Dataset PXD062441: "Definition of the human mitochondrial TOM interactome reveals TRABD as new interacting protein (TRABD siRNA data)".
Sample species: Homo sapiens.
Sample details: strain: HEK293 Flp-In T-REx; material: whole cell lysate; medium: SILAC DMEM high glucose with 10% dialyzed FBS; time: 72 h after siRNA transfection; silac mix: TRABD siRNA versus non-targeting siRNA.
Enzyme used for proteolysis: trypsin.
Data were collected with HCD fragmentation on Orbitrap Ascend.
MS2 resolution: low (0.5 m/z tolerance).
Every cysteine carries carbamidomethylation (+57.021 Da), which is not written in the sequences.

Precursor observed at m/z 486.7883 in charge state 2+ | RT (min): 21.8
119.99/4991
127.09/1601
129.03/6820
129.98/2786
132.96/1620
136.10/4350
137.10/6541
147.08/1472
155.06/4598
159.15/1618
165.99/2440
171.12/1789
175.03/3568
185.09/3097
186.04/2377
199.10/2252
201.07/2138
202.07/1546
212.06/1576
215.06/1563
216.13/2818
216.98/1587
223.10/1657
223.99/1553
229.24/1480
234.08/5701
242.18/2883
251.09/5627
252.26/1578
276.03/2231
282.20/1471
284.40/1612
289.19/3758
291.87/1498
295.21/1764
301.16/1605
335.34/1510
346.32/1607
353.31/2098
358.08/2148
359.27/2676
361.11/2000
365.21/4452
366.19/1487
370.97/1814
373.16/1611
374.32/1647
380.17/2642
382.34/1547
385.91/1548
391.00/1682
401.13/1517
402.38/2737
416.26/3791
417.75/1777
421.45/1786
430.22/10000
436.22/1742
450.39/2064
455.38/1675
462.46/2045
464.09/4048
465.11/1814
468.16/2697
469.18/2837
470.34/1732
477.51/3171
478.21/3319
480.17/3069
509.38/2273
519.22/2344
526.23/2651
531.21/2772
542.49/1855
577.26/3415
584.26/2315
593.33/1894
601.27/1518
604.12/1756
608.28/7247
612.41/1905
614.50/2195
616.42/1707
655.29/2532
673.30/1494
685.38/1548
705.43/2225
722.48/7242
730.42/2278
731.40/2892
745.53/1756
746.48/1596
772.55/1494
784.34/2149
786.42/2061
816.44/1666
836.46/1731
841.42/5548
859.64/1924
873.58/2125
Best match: IHNVGSPLK[Label:13C(6)15N(2)]
Posterior probability: 99%
Modified residues: a heavy SILAC label on K9; Elemental formula: C37[13C]6H73N11[15N]2O12; Monoisotopic mass: 971.5644 Da; Matched intensity: 22%; Cleavages seen: 5 of 8; Protein: DNA mismatch repair protein Msh6 (MSH6, P52701); Species: Homo sapiens; Precursor neutral mass: 971.562 Da
Annotation:
430.22 → y8^2
608.28 → y6 or b6
722.48 → y7
137.10 → y1-H2O
251.09 → b2
155.06 → y1
365.21 → y3
464.09 → b4
477.51 → prec-H2O^2
223.10 → a2
366.19 → y3+i